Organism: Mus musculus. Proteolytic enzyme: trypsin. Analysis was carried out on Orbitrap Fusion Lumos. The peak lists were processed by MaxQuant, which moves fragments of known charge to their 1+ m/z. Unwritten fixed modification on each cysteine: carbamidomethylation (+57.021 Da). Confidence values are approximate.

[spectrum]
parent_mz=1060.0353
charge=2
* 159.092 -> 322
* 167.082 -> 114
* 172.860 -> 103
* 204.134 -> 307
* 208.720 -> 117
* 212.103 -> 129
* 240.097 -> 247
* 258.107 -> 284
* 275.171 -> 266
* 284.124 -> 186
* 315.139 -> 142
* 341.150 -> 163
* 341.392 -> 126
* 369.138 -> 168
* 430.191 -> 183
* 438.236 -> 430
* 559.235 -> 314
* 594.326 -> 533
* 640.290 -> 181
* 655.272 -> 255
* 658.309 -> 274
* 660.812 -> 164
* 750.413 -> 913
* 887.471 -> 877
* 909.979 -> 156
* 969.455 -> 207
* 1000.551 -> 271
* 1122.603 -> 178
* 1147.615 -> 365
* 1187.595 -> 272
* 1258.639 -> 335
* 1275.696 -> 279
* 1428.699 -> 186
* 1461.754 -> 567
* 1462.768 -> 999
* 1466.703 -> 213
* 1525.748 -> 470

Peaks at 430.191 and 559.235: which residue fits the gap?
For a gap of 129.044, the match is glutamate (E), with residue mass 129.043.

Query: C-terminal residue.
It is lysine (K).

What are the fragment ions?
204.134 -> y2, 275.171 -> y3, 438.236 -> y4, 594.326 -> y6, 750.413 -> y8, 887.471 -> y9, 1000.551 -> y10, 1147.615 -> y11, 1275.696 -> y12, 1461.754 -> y13, 430.191 -> b4, 559.235 -> b5, 658.309 -> b6, 1525.748 -> b13, 1258.639 -> y12-17, 284.124 -> b3-18, 640.290 -> b6-18, 240.097 -> int. EQ-18, 258.107 -> int. EQ, 159.092 -> immonium W, 1462.768 -> y13 iso1

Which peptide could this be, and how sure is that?
1. ATEQEVWQFLHGVGVYAGK, 99%

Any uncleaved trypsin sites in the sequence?
None were missed.

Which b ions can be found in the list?
b4, b5, b6 and b13.